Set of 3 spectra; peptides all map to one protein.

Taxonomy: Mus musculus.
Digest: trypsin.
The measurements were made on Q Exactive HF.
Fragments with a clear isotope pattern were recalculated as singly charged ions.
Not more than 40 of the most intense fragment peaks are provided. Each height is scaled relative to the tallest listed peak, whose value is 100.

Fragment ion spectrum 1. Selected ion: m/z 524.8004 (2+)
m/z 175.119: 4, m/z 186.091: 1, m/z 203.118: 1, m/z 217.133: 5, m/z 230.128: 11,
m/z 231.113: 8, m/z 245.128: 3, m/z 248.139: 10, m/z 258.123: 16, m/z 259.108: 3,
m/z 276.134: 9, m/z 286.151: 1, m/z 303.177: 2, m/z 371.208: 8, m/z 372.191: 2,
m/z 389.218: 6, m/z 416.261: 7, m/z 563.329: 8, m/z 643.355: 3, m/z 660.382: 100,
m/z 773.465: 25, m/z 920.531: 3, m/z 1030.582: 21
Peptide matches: {"QFLPFLQR": "99%"}
Marked peaks: {"660.382": "y5", "773.465": "y6", "258.123": "b2-18", "248.139": "a2", "276.134": "b2", "563.329": "y4", "371.208": "b3-18", "416.261": "y3", "389.218": "b3", "217.133": "internal PF-28", "175.119": "y1", "643.355": "y5-17", "245.128": "internal PF", "920.531": "y7", "259.108": "b2-17", "303.177": "y2", "372.191": "b3-17", "286.151": "y2-17"}

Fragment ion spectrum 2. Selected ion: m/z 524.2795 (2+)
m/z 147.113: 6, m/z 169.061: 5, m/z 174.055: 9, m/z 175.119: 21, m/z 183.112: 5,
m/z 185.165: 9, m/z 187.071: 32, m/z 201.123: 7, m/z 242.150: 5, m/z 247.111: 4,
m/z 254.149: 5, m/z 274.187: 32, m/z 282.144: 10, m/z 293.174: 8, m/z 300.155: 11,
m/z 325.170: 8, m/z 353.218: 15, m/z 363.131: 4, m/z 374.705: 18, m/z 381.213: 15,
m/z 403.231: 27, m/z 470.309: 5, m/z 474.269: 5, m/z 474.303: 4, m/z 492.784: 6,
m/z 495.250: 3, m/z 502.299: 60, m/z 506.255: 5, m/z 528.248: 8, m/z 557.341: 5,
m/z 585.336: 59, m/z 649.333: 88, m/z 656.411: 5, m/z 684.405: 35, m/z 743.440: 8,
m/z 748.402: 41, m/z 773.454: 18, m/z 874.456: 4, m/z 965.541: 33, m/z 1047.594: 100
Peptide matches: {"EGLVM[+15.9949]VEVR": "99%"}
Marked peaks: {"649.333": "y5", "502.299": "y4", "585.336": "y5-64", "748.402": "y6", "684.405": "y6-64", "187.071": "b2", "274.187": "y2", "403.231": "y3", "175.119": "y1", "374.705": "y6^2", "381.213": "b4-18", "300.155": "b3", "282.144": "b3-18", "528.248": "b5-18", "325.170": "y5^2", "169.061": "b2-18", "247.111": "internal VM[+15.9949]"}

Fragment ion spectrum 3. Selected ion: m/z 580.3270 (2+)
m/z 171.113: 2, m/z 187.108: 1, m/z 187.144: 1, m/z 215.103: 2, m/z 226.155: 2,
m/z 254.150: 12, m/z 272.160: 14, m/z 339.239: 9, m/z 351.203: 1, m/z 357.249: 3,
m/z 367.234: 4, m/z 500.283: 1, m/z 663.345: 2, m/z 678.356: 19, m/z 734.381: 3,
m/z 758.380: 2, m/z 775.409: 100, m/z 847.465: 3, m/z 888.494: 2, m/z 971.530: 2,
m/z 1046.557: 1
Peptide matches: {"LGTLPPAFSTR": "99%"}
Marked peaks: {"775.409": "y7", "678.356": "y6", "272.160": "b3", "254.150": "b3-18", "367.234": "b4-18", "171.113": "b2", "758.380": "y7-17", "971.530": "y9-18", "888.494": "y8", "1046.557": "y10"}

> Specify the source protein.
Staphylococcal nuclease domain-containing protein 1 (Snd1, Q78PY7).

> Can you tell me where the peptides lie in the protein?
QFLPFLQR (516-523), LGTLPPAFSTR (777-787), EGLVMVEVR (858-866).

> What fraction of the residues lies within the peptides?
Out of 910 residues, 28; that is 3%.